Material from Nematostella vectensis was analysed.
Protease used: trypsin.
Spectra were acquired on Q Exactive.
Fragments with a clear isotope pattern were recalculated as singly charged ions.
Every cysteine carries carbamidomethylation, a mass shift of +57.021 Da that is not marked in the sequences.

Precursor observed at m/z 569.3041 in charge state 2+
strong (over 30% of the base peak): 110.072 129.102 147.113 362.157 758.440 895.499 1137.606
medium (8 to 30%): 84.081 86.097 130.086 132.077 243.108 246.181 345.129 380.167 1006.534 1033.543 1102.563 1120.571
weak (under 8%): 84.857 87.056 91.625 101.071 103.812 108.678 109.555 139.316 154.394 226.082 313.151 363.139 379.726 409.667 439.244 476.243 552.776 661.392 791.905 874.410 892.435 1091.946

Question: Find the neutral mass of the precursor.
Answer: The neutral mass is 1136.594 Da, from (m/z − 1.00728) × 2.

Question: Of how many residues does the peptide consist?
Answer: Peptide length = 10 residues.

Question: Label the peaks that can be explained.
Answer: immonium K-NH3 at 84.081 | immonium L/I at 86.097 | a1+ at 87.056 | immonium Q at 101.071 | immonium H at 110.072 | y1-H2O+ at 129.102 | y1-NH3+ at 130.086 | y1+ at 147.113 | b2-NH3+ at 226.082 | b2+ at 243.108 | y2+ at 246.181 | internal-PNT at 313.151 | b3-H2O+ at 362.157 | b3-NH3+ at 363.139 | y7++ at 379.726 | b3+ at 380.167 | y8-H2O++ at 439.244 | y6+ at 661.392 | y7+ at 758.440 | b8-H2O+ at 874.410 | b8+ at 892.435 | y8+ at 895.499 | y9-NH3+ at 1006.534 | precursor+ at 1137.606

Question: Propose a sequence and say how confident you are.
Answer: NQHPNTSLVK
Reliability: 99%
Other contenders: n/a

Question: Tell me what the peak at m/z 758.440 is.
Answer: That's y7+ at m/z 758.440, in other words the last 7 residues (PNTSLVK), charge 1+.

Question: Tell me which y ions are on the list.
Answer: y1, y2, y6, y7 and y8.

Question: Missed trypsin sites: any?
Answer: No, none.